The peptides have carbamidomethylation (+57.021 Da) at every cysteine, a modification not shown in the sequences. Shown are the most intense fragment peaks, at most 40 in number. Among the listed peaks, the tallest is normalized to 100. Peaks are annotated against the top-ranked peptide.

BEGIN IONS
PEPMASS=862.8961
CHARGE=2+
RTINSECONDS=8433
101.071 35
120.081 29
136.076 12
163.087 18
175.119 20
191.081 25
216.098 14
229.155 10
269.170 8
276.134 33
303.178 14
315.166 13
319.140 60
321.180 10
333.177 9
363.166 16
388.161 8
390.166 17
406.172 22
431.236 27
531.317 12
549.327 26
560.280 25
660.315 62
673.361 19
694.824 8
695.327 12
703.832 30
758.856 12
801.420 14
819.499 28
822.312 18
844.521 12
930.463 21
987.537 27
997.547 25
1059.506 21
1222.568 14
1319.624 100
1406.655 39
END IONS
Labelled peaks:
175.119 → y1 +R
303.178 → y2 +Q
431.236 → y3 +Q
560.280 → y4 +E
673.361 → y5 +L
801.420 → y6 +Q
930.463 → y7 +E
1059.506 → y8 +E
1222.568 → y9 +Y
1319.624 → y10 +P
660.315 → y10²⁺
1406.655 → y11 +S
703.832 → y11²⁺
191.081 → b1 +[+43.0058]-F
319.140 → b2 +Q
406.172 → b3 +S
694.824 → y11-H2O²⁺
758.856 → y12-H2O²⁺
388.161 → b3-H2O
163.087 → a1
216.098 → internal-QS
390.166 → internal-PYE
101.071 → imm. Q
120.081 → imm. F
136.076 → imm. Y
695.327 → y11-H2O²⁺+i
Likeliest peptide: [+43.0058]-FQSPYEEQLEQQR, 99%
Modifications: carbamylation on the N-terminus; Error: -1.5 ppm; Measured neutral mass: 1723.778 Da; Order not fixed by the main ion series: none

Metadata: The sample was sourced from Homo sapiens. Sample conditions: material: cells; strain: 143B.TK- and its rho0 derivative (mixed); method: SILAC labelling, Q Exactive; silac mix: rho0 cells versus parental 143B.TK- cells. The protein sample was treated with trypsin for digestion. Fragmentation | HCD.